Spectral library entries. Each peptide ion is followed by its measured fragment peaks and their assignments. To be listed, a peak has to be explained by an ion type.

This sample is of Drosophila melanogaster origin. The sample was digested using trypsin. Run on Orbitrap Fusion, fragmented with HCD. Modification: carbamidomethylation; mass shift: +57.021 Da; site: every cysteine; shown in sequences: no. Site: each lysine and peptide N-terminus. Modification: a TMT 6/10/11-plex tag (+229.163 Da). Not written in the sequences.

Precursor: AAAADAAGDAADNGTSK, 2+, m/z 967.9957
629.345	100 = b5,
230.170	84 = tag ion,
735.419	51 = y5,
943.467	46 = b9,
372.244	43 = b2,
443.281	42 = b3,
301.207	41 = b1,
992.520	39 = y8,
700.382	37 = b6,
1306.641	29 = y12,
463.307	25 = y2,
771.419	24 = b7,
1164.568	24 = y10,
376.275	23 = y1,
514.318	22 = b4,
1200.568	22 = b12,
621.376	20 = y4,
273.212	20 = a1,
850.446	18 = y6,
921.483	15 = y7,
1235.605	15 = y11,
1014.505	14 = b10,
344.249	14 = a2,
1421.669	12 = y13,
958.988	12 = parent-H2O(2+),
564.355	11 = y3,
1492.707	10 = y14,
1563.743	10 = y15,
415.286	9 = a3,
828.441	9 = b8,
1085.541	8 = b11,
1634.779	8 = y16,
1107.546	8 = y9,
718.393	7 = y5-NH3,
1314.611	6 = b13,
486.323	5 = a4,
672.387	4 = a6,
1371.631	4 = b14,
743.424	4 = a7,
974.509	4 = y8-H2O,
1288.630	3 = y12-H2O,
975.495	3 = y8-NH3,
1217.596	3 = y11-H2O,
1289.616	3 = y12-NH3,
833.418	3 = y6-NH3,
258.108	3 = AAD internal,
717.409	3 = y5-H2O,
329.145	3 = AAAD internal,
1404.644	3 = y13-NH3,
1472.678	3 = b15
Probability correct: 99%

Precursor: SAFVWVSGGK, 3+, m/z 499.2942
159.092	100 = Imm-W,
634.375	78 = b4,
535.307	76 = b3,
577.350	51 = y4,
230.170	46 = tag ion,
490.319	38 = y3,
507.313	31 = a3,
376.276	28 = y1,
388.241	23 = b2,
820.456	17 = b5,
433.297	17 = y2
Probability correct: 99%

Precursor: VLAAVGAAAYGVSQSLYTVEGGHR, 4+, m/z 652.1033
584.397	100 = b4,
740.487	87 = b6,
136.076	62 = Imm-Y,
513.360	51 = b3,
426.221	42 = y4,
683.466	31 = b5,
918.439	30 = y8,
755.378	30 = y7,
1118.558	29 = y10,
555.263	28 = y5,
811.524	27 = b7,
654.329	20 = y6,
442.324	19 = b2,
175.119	19 = y1,
110.071	18 = Imm-H
Probability correct: 99%

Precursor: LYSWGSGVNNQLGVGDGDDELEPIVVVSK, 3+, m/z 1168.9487
463.308	100 = y2,
970.649	92 = y7,
661.445	80 = y4,
562.376	78 = y3,
230.170	72 = tag ion,
183.149	59 = PI-CO internal,
376.275	52 = y1,
211.144	51 = PI internal,
310.211	46 = PIV internal,
980.505	40 = b7,
760.512	39 = y5,
593.349	38 = b3,
1080.572	36 = b8 13C,
506.318	35 = b2,
1079.570	30 = b8,
836.452	30 = b5,
343.254	28 = b1,
923.481	28 = b6,
1099.690	26 = y8,
315.259	26 = a1,
779.428	21 = b4,
409.281	20 = PIVV internal,
751.434	17 = a4,
1193.617	14 = b9,
478.322	14 = a2,
761.417	13 = b4-H2O,
1435.710	12 = b11,
1051.580	12 = a8,
356.190	10 = NQL internal,
895.483	10 = a6,
243.109	10 = NQ internal
Probability correct: 99%

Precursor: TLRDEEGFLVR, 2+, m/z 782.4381
773.923	100 = parent-NH3(2+),
175.119	85 = y1,
230.170	29 = tag ion,
645.846	29 = b9(2+),
591.360	27 = y5,
849.445	26 = y7,
589.306	25 = b8(2+),
1177.604	24 = b8,
120.081	24 = Imm-F,
1262.693	24 = a9,
1013.510	21 = b7-NH3,
773.430	20 = parent-H2O(2+),
964.474	19 = y8,
1160.575	18 = b8-NH3,
1149.608	16 = a8,
698.404	15 = b4-NH3,
720.404	13 = y6,
1290.684	12 = b9,
715.430	12 = b4,
158.092	11 = y1-NH3,
973.511	10 = b6,
257.160	10 = y2-NH3,
695.383	9 = b10(2+),
515.771	9 = b7(2+),
112.087	8 = Imm-R-NH3,
956.487	8 = b6-NH3,
844.472	8 = b5,
831.436	8 = y7-H2O,
827.445	8 = b5-NH3,
945.518	8 = a6,
1273.659	7 = b9-NH3,
1216.630	7 = y10-NH3,
331.218	7 = b1,
600.403	6 = b3,
444.301	6 = b2,
274.187	6 = y2,
703.373	6 = y6-NH3,
947.446	6 = y8-NH3
Probability correct: 99%